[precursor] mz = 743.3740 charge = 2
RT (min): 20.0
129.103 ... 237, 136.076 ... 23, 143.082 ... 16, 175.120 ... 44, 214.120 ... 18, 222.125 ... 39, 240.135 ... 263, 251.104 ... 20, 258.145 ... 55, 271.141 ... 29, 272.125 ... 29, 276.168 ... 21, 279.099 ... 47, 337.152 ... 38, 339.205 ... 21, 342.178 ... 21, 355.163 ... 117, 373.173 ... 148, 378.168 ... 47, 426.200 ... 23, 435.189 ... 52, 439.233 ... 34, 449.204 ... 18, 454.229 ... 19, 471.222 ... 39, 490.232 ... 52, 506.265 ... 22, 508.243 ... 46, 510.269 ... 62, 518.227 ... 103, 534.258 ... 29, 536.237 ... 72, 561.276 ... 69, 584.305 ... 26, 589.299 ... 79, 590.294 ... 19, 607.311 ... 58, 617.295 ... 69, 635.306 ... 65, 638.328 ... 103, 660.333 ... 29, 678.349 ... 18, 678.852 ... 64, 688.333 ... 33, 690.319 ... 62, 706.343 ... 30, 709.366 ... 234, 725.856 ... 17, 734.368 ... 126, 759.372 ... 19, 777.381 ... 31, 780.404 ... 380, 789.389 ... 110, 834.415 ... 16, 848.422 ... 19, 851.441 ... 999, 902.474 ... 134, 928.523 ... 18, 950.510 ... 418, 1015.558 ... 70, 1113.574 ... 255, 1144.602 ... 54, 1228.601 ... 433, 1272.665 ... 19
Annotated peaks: 136.076 -> imm Y, 175.120 -> y1, 240.135 -> b2-H2O, 251.104 -> internal-DY-CO, 258.145 -> b2, 276.168 -> y2, 279.099 -> internal-DY, 355.163 -> b3-H2O, 373.173 -> b3, 378.168 -> internal-DYV, 439.233 -> y3, 449.204 -> internal-DYVA, 506.265 -> internal-KDYV, 508.243 -> a4, 510.269 -> y4, 518.227 -> b4-H2O, 536.237 -> b4, 607.311 -> a5, 617.295 -> b5-H2O, 635.306 -> b5, 638.328 -> y5, 678.349 -> a6, 678.852 -> y12++, 688.333 -> b6-H2O, 706.343 -> b6, 709.366 -> y6, 734.368 -> precursor-H2O++, 759.372 -> b7-H2O, 777.381 -> b7, 780.404 -> y7, 834.415 -> y8-NH3, 848.422 -> b8, 851.441 -> y8, 950.510 -> y9, 1113.574 -> y10, 1228.601 -> y11
Candidate: EKDYVAAAQAYTR - confident, 99%
Modified residues: none; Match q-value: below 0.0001; Protein: Outer membrane protein assembly factor BamD (bamD, Q72B03); Residues: 66-78; Taxon: Nitratidesulfovibrio vulgaris
Another precursor seems to contribute: AAAGAEIIVEGNGASR [z=2] - 143.082 -> b2, 214.120 -> b3, 271.141 -> b4, 342.178 -> b5, 471.222 -> b6, 561.276 -> y6, 584.305 -> b7, 690.319 -> y7, 789.389 -> y8, 902.474 -> y9, 1015.558 -> y10, 1144.602 -> y11, 1272.665 -> y13

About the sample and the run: Organisms in this study: Nitratidesulfovibrio vulgaris str. Hildenborough and Methanococcus maripaludis S2. Sample conditions: material: whole cells; medium: CCMA medium, anaerobic, 37 °C; time: stationary phase. Proteins were proteolysed with trypsin. The spectra come from Orbitrap Exploris 480, and fragmentation was by HCD.